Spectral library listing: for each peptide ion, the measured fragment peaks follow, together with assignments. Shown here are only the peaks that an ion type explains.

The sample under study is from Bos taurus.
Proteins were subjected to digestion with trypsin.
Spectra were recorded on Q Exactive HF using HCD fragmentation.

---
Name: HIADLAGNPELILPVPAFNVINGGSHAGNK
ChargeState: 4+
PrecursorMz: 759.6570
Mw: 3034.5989
mzs: [147.113, 242.149, 340.188, 371.193, 389.212, 445.231, 453.271, 501.232, 509.751, 529.279, 550.301, 557.782, 566.289, 621.335, 642.365, 670.364, 678.359, 733.367, 741.877, 742.376, 774.397, 775.365, 792.401, 831.421, 839.937, 840.437, 896.479, 896.978, 954.478, 1018.499, 1053.542, 1131.585, 1167.586, 1244.672, 1482.756]
intensities: [9, 12, 17, 15, 8, 12, 7, 18, 27, 13, 11, 8, 26, 12, 7, 8, 17, 17, 85, 100, 7, 5, 80, 7, 63, 71, 23, 33, 17, 92, 5, 34, 7, 14, 19]
assignment: ["y_1", "internal LAG", "internal PEL", "internal ADLA", "y_4", "b_9++", "internal PELI", "b_10-NH3++", "b_10++", "internal PAFNV", "b_5", "b_11-NH3++", "b_11++", "b_6", "internal PAFNVI", "b_13-H2O++", "b_7", "y_15-NH3++", "y_15++", "y_15++ M+1", "b_8-H2O", "b_8-NH3", "b_8", "y_17-NH3++", "y_17++", "y_17++ M+1", "y_18++", "y_18++ M+1", "y_10", "b_10", "y_11", "b_11", "y_12", "b_12", "y_15"]
Confidence: 98%